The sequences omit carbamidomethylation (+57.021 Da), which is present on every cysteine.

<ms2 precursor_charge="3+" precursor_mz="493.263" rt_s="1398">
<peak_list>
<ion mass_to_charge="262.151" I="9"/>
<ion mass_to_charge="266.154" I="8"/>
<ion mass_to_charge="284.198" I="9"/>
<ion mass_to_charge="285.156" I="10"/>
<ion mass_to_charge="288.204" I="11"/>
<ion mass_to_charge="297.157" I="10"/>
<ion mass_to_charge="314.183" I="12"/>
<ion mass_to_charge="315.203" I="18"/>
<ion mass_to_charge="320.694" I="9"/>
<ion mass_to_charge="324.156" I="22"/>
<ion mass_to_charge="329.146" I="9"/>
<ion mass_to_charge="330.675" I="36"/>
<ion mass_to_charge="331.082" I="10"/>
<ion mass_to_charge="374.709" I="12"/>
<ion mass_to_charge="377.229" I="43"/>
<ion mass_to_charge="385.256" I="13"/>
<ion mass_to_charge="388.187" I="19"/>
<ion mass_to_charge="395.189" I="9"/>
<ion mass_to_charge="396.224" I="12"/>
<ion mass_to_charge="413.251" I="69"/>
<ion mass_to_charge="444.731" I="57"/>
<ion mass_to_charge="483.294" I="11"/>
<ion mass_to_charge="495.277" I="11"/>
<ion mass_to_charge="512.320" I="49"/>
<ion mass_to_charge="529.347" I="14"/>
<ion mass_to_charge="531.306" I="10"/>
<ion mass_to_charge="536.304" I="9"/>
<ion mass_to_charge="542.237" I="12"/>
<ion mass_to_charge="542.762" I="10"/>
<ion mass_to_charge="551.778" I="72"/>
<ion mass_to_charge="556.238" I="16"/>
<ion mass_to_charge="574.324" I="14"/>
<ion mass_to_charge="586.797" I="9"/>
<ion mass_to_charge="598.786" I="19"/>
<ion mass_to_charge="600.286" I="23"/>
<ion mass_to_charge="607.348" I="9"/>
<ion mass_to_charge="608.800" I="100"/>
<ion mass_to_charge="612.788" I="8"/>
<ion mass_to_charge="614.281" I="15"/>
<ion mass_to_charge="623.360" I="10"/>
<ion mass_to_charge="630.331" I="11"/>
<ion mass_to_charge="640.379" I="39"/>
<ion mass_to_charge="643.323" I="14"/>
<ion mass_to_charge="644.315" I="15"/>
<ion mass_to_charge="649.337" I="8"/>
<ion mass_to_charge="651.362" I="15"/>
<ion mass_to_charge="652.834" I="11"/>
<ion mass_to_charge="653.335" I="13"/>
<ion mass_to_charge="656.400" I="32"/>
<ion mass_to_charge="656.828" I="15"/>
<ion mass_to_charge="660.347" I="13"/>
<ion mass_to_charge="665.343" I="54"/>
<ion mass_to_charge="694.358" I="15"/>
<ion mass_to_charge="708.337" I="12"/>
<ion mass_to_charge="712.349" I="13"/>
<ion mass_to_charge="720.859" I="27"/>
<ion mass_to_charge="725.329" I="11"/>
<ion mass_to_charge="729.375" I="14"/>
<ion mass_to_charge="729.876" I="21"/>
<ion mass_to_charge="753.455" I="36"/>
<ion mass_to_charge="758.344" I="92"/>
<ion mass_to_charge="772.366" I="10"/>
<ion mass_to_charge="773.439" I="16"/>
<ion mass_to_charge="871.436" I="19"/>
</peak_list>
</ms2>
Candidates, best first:
1. AQMPPEAPPELVAK [0.50]
Neutral mass: 1476.767 Da
Annotated peaks:
y7++ 377.229
y11++ 574.324
y6+ 656.400
b7+ 725.329
y7+ 753.455

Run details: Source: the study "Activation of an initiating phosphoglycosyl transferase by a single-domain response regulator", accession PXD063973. The biological source of the sample is Myxococcus xanthus DK 1622. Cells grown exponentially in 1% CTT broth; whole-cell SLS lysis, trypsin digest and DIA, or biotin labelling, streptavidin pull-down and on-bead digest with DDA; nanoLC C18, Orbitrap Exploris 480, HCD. Sample conditions: strain: DK1622 background; material: cells. Proteolytic enzyme: trypsin. Mass spectrometer Orbitrap Exploris 480, fragmentation HCD.